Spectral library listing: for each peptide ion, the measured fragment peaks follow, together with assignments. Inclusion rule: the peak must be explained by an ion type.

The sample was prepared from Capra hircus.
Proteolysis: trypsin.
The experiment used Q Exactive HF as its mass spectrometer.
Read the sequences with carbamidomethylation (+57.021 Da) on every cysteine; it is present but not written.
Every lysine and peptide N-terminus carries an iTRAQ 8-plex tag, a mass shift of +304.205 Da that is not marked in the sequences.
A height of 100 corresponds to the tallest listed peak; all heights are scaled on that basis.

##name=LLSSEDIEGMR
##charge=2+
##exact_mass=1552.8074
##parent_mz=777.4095
          MZ       height   annotation
     102.055           17   immonium E
     104.053           10   immonium M
     112.087            9 immonium R-NH3
     158.092           21       y1-NH3
     175.119           62           y1
     289.132            9       y2-NH3
     300.155            8 internal IEG
     306.160            9           y2
     332.108           12 internal SED
     346.155           17       y3-NH3
     363.181           70           y3
     390.297           17           a1
     418.293           91           b1
     419.141           19 internal SSED
     475.196           11       y4-NH3
     492.222           16           y4
     531.380           22           b2
     605.307          100           y5
     720.335           31           y6
     849.384           10           y7
     936.409           20           y8
     949.509           33           b6
    1023.442           60           y9
    1118.510            8      y10-H2O
    1136.524           82          y10
END
Est. probability: 99%

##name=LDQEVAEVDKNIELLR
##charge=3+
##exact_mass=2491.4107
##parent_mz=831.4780
          MZ       height   annotation
     101.071           15   immonium Q
     102.055           17   immonium E
     158.092           10       y1-NH3
     175.119           93           y1
     244.093           17  internal DQ
     258.110           12  internal QE
     271.176            9       y2-NH3
     288.204           12           y2
     357.178           15 internal QEV
     373.137           16 internal DQE
     390.299           12           a1
     401.287           33           y3
     418.293           72           b1
     530.332           19           y4
     533.319          100           b2
     595.383           45         y7++
     633.385           10           a3
     643.412           18           y5
     661.382           38           b3
     702.432           10         y9++
     757.454           33           y6
     762.423           19           a4
     790.422           75           b4
     802.468           15        y11++
     852.007            9        y12++
     889.484           31           b5
     960.527           23           b6
     971.554           10    y14-H2O++
     972.024            9    y14-NH3++
    1089.552           20           b7
    1094.618           31    b14-NH3++
    1188.634            9           b8
    1189.754           22           y7
    1303.668           17           b9
    1403.870            9           y9
    1532.902           12          y10
    1603.915           19          y11
    1702.996           10          y12
END
Est. probability: 99%

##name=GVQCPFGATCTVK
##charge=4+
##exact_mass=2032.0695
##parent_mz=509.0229
          MZ       height   annotation
     101.071           35   immonium Q
     133.043           63 immonium C(cam)
     302.150           24 internal PFG
     305.209           29   intact tag
     362.230           92           b1
     373.187           11 internal PFGA
     433.307           24           a2
     451.314          100           y1
     461.298           70           b2
     550.379           17           y2
     561.366            9           a3
     589.358           53           b3
     651.436           10           y3
     721.391           10           a4
     749.389           24           b4
END
Est. probability: 99%